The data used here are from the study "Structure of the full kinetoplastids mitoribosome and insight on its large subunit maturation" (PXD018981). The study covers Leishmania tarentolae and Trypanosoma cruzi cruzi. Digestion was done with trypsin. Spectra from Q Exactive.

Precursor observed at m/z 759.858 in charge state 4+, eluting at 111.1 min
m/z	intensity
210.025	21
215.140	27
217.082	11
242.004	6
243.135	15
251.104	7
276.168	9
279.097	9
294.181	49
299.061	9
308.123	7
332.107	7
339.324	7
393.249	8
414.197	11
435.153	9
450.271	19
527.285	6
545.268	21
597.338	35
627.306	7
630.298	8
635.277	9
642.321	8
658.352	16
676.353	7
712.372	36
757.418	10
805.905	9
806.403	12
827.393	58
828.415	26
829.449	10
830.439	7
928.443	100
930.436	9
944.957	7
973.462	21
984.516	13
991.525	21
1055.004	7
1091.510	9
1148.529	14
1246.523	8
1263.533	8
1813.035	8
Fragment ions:
- 294.181: y2 +FK
- 393.249: y3 +V
- 450.271: y4 +G
- 597.338: y5 +F
- 712.372: y6 +D
- 827.393: y7 +D
- 414.197: y7(2+)
- 928.443: y8 +T
- 1091.510: y9 +Y
- 1148.529: y10 +G
- 1263.533: y11 +D
- 243.135: b2 +LE
- 527.285: b5 +AGR
- 642.321: b6 +D
- 984.516: b9 +TQL
- 805.905: b14(2+)
- 944.957: b16(2+) +YD
- 630.298: b16(3+)
- 973.462: b17(2+) +G
- 1055.004: b18(2+) +Y
- 276.168: y2-18
- 1246.523: y11-17
- 215.140: a2
- 217.082: int DT
- 251.104: int YD-28
- 279.097: int YD
- 332.107: int TDD
- 435.153: int DDFG
- 806.403: b14(2+) 13C
Matches:
- LEAGRDTQLKHTEMYDGYTDDFGVFK [99%]
Elemental formula: C134H198N34O45S
Matched intensity: 73%
Backbone bonds with an ion: 15 of 25
Protein match: Ribosomal protein L2, putative (LtaPh_0802700, A0A640KEJ0)
Residues: 81-106
Observed mass: 3035.403 Da